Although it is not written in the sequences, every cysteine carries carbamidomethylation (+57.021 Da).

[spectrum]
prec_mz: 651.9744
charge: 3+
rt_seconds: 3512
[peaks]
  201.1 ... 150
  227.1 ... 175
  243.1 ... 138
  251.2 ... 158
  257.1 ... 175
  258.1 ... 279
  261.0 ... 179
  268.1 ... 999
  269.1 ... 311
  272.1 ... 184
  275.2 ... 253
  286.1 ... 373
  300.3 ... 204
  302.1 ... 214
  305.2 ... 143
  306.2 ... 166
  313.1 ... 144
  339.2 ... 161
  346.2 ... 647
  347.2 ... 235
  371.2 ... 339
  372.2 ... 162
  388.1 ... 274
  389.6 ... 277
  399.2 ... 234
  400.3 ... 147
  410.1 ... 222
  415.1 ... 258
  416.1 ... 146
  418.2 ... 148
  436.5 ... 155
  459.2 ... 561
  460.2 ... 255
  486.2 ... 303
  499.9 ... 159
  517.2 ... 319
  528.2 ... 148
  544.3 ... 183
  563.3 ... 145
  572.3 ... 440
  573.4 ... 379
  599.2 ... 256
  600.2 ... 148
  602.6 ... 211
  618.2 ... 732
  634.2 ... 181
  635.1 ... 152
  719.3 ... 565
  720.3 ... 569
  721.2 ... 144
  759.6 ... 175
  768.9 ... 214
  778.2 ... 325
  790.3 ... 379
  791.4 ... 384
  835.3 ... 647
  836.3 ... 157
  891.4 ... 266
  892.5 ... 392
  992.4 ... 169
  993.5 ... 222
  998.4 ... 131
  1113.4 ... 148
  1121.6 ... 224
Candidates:
1. ALWDILEDYGCTENVR (0.99)
Mods: only the fixed ones
Formula: C85H128N22O29S
Precursor error: +3.9 ppm
Intensity explained: 28%
Cleavages seen: 10 of 15
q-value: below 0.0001
From protein: ATP phosphoribosyltransferase regulatory subunit (hisZ, O34459)
Position in protein: 245-260
Species: Bacillus subtilis
Precursor neutral mass: 1952.901 Da
Peak labels:
ion	m/z
b3	371.2
y3	388.1
y6++	389.6
y7++	418.2
b4	486.2
y8++	499.9
y4	517.2
b5	599.2
y5	618.2
b12++	719.3
y6	778.2
y7	835.3
y7 isotope	836.3
y8	998.4
y9	1113.4

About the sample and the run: Taxonomy: Bacillus subtilis subsp. subtilis NCIB 3610 = ATCC 6051 = DSM 10. The sample: strain: NCIB 3610; material: pellicle biofilm cells; time: 28 h. The proteins were cleaved with trypsin. Fragmentation method: HCD. MS2 resolution: low (0.5 m/z tolerance).